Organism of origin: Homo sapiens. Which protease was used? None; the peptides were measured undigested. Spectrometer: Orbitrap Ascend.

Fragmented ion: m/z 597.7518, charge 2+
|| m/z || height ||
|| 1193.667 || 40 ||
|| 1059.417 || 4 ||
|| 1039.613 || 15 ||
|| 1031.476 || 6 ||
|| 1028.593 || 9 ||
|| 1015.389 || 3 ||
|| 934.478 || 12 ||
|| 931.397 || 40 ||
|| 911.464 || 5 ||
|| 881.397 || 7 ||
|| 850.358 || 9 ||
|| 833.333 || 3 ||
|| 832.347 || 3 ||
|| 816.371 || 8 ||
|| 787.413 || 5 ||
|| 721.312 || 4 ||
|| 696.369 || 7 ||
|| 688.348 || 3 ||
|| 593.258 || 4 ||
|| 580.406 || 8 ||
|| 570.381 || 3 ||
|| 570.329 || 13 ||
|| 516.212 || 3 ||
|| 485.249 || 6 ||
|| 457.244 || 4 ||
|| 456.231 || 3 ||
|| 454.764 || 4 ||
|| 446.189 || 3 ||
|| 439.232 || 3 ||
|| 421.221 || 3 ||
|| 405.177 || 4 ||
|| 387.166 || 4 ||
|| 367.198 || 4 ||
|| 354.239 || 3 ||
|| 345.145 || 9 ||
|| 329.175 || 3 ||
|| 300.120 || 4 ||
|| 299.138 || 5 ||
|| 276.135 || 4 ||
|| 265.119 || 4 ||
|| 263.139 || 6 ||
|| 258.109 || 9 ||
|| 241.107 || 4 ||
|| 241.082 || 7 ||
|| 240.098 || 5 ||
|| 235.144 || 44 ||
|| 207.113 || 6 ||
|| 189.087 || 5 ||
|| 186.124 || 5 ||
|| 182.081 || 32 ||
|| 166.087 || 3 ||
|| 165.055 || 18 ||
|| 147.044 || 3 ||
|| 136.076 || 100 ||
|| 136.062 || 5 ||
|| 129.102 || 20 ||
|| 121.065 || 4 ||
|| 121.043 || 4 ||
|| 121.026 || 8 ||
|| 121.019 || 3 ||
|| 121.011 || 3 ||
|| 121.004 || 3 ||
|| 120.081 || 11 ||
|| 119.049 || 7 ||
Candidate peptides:
* STEQFQEYY (prob. 99%)
Chemical formula: C54H71N11O20; Share of listed intensity explained: 33%; Bonds covered: 6 of 8; From protein: WD repeat-containing protein 47 (WDR47, O94967); Protein positions: 422-430; Measured neutral mass: 1193.489 Da; Residues the ladder does not order: S1-T2, E3-Q4
Fragment ions: y1 +Y = 182.081, y2 +Y = 345.145, b2 +ST = 189.087, b4 +EQ = 446.189, b5 +F = 593.258, b6 +Q = 721.312, b7 +E = 850.358, b3-H2O = 300.120, b7-H2O = 832.347, b7-NH3 = 833.333, internal-EQF-H2O = 387.166, internal-EQF = 405.177, immonium F = 120.081, immonium Y = 136.076